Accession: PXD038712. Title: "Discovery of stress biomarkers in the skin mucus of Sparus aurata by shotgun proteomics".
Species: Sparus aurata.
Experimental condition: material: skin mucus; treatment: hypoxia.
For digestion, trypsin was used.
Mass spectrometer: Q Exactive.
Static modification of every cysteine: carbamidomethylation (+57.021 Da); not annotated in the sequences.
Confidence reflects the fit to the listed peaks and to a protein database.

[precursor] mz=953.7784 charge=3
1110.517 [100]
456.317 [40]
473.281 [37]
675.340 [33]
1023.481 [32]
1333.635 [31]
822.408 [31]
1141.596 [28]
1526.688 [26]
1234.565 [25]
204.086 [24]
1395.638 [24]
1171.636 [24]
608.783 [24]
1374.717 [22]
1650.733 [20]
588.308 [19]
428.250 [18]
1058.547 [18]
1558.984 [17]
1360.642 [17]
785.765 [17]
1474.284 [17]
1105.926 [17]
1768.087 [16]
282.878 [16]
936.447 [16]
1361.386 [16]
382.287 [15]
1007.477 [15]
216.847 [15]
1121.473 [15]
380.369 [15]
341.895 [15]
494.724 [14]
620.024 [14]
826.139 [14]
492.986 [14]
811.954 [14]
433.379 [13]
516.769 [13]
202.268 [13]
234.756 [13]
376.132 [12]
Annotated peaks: y4 473.281; y5 588.308; y6 675.340; y7 822.408; y8 936.447; y9 1023.481; y10 1110.517; y13 1395.638; y14 1526.688; b10 1121.473; b11 1234.565; b12 1333.635; b15 1650.733; b11-H2O^2 608.783
Possible peptides:
  GYADENIRDSIVMGEVSSNFSDLNAR (confidence 90%)
Chemical formula: C119H187N35O45S | Theoretical neutral mass: 2858.3141 Da | Precursor mass error: -0.3 ppm | Matched intensity: 46% | Bonds covered: 12 of 25 | Species: Sparus aurata | Precursor neutral mass: 2858.313 Da | Stretches of unproven order: G1-S10, G14-E15, L23-R26